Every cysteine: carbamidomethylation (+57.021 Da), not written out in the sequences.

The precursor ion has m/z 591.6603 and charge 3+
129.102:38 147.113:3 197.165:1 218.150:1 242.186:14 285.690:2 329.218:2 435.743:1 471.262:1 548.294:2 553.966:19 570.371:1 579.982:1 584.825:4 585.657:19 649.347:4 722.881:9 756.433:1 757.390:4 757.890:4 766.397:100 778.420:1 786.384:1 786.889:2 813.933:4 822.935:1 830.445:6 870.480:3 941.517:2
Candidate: IKSFENLANADRPVAK - near certain, 99%
Chemical formula: C78H129N23O24 | Theoretical neutral mass: 1771.9581 Da | Error: +0.6 ppm | Explained intensity: 97% | Backbone bonds with an ion: 11 of 15 | Precursor neutral mass: 1771.959 Da | Residues the ladder does not order: N6-L7, A10-D11, R12-V14
Peak annotations: 129.102 y1-18; 147.113 y1; 218.150 y2; 242.186 b2; 285.690 y5(2+); 329.218 b3; 435.743 y8(2+); 471.262 y9(2+); 553.966 y15(3+); 570.371 y5; 584.825 y11(2+); 585.657 precursor-18(3+); 649.347 y12(2+); 722.881 y13(2+); 756.433 y7; 757.390 y14-18(2+); 757.890 y14-17(2+); 766.397 y14(2+); 778.420 b14(2+); 813.933 b15(2+); 830.445 y15(2+); 870.480 y8; 941.517 y9

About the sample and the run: The sample: run type: standard. Fragmentation = HCD. The sample consists of synthetic peptides.